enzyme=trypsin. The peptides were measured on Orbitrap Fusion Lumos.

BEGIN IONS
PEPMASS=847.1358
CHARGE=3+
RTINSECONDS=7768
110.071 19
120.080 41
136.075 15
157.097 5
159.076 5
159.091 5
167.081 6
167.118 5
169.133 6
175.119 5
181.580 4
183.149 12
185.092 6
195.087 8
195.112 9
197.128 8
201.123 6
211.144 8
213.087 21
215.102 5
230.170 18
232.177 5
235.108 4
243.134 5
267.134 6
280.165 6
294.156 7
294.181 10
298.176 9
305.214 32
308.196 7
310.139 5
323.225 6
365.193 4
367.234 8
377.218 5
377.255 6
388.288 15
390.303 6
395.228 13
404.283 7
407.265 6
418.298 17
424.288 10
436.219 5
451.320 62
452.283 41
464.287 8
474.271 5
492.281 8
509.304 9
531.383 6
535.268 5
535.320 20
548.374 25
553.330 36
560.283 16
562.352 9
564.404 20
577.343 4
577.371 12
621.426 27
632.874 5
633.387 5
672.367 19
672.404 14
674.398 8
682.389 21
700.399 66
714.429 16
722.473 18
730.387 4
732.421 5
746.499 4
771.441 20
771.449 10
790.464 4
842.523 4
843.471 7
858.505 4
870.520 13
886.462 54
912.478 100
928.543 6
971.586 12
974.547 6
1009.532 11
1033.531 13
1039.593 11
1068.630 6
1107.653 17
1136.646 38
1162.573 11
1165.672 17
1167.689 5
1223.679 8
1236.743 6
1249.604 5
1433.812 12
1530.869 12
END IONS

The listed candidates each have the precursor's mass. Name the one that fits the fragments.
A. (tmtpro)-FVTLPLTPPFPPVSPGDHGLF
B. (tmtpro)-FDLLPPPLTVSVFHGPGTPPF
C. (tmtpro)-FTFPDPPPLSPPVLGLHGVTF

C
Matched ions (b and y): 1 for A, 1 for B and 14 for C.

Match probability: 0.99
Peak assignments:
912.478 b5
700.399 b3
120.080 immonium F
452.283 b1
1136.646 y11
553.330 b2
305.214 whole tag
682.389 b3-H2O
535.320 b2-H2O
110.071 immonium H
560.283 y5
672.404 a3
395.228 internal PPLS
1433.812 y14
577.371 internal PPVLGL
1530.869 y15
1039.593 y10
1009.532 b6
424.288 a1
294.181 internal PPV
298.176 internal PLS
464.287 internal PPVLG
367.234 internal PVLG
492.281 internal PPPLS
1223.679 y12
843.471 y8
294.156 internal HGV
308.196 internal PPL
407.265 internal PPVL
280.165 internal PLS-H2O
267.134 y2
310.139 internal PDP
730.387 y7
365.193 internal GLHG